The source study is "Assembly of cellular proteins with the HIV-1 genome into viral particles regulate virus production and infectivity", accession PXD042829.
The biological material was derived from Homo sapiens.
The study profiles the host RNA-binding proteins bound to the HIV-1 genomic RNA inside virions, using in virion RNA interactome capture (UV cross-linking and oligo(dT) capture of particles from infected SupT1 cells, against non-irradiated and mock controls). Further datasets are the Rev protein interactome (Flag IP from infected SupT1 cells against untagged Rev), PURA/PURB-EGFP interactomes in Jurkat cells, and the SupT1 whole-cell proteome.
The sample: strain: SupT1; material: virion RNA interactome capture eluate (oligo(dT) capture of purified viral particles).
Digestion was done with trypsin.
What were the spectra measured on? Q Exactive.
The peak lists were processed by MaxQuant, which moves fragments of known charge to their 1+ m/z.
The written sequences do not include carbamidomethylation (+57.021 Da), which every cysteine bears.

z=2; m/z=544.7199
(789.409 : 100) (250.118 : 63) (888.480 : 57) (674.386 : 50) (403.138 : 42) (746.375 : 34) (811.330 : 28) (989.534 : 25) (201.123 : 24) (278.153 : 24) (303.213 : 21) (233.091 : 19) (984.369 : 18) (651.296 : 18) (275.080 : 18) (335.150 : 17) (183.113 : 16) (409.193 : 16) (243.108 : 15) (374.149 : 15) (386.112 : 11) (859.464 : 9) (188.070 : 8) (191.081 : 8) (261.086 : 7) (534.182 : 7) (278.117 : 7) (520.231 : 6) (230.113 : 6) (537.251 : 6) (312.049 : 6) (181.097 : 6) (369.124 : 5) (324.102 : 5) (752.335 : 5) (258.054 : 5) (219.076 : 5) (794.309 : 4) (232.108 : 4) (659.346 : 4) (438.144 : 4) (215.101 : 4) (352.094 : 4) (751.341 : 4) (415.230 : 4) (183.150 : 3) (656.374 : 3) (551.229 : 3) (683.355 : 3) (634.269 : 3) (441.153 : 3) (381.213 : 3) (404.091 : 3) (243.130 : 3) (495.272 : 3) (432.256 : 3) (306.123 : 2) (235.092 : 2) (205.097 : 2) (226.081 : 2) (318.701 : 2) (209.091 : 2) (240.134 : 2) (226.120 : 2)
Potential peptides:
1. NYCNQMMK, 99%
Molecular formula: C43H69N13O14S3
Calculated monoisotopic mass: 1087.4249 Da
Protein match: Ribonuclease pancreatic (RNASE1, P61823)
Protein positions: 50-57
Measured neutral mass: 1087.425 Da
Termini: one end was not made by the enzyme
Stretches of unproven order: N1-Y2, M7-K8
Interpreted peaks:
a2	250.118
b2-17	261.086
b2	278.117
y2	278.153
NQM internal	374.149
CNQ internal	403.138
y3	409.193
b3	438.144
y4-17	520.231
b4-18	534.182
y4	537.251
y5-17	634.269
y5	651.296
y6	811.330